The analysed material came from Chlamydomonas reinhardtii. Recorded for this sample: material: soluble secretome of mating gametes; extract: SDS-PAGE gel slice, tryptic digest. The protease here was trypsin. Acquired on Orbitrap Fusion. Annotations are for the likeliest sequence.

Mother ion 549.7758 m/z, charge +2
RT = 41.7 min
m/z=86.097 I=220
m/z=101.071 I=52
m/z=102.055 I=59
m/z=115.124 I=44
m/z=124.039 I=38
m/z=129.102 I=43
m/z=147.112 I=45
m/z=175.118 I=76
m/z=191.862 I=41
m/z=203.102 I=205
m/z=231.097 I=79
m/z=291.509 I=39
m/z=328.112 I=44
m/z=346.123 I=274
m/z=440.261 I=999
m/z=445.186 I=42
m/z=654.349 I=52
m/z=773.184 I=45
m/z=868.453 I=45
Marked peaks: 440.261: y4, 346.123: b3, 203.102: a2, 231.097: b2, 175.118: y1, 102.055: imm E, 654.349: y6, 868.453: y8, 328.112: b3-H2O, 445.186: b4
Candidates, best first: {"TEDVVDPPAR": "99%"}
Modifications: none
Elemental formula: C46H75N13O18
Precursor error: +1.6 ppm
Intensity explained: 77%
Residues whose order the peaks leave open: T1-E2, V5-D6, P7-A9